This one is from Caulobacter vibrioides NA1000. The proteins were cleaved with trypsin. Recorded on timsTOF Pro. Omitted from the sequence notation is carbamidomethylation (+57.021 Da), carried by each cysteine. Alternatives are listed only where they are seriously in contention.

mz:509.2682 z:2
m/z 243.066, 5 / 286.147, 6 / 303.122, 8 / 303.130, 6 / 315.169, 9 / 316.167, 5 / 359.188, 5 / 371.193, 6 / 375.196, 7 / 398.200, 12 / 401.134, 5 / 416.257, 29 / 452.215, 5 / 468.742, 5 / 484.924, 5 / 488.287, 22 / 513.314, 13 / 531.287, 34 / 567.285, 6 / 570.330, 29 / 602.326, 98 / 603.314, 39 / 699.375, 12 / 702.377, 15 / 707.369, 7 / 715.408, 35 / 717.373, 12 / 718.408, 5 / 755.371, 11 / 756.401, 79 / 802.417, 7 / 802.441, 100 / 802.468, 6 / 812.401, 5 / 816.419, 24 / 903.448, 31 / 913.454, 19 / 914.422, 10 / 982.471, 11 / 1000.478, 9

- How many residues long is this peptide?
  Number of residues: 10.

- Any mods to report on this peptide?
  No modifications to list.

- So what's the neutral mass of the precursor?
  Evaluating 2 × (m/z − 1.00728) gives 1016.522 Da.

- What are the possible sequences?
  SQSLADAVAR
Estimated confidence: near certain
Alternatives: none

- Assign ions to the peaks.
  802.441 -> y8, 602.326 -> y6, 715.408 -> y7, 531.287 -> y5, 416.257 -> y4, 398.200 -> b4-H2O, 303.130 -> b3, 371.193 -> int LADA

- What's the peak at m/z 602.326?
  The peak at m/z 602.326 belongs to y6, i.e. the last 6 residues (ADAVAR), charge 1+.

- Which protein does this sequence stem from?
  N5-carboxyaminoimidazole ribonucleotide synthase (purK, A0A0H3CBG8), residues 132 to 141.

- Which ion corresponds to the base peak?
  You are looking at y8 at m/z 802.441, which corresponds to the last 8 residues (SLADAVAR), charge 1+.

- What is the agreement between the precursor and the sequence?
  Error -3.2 ppm vs. calculated m/z 509.2698.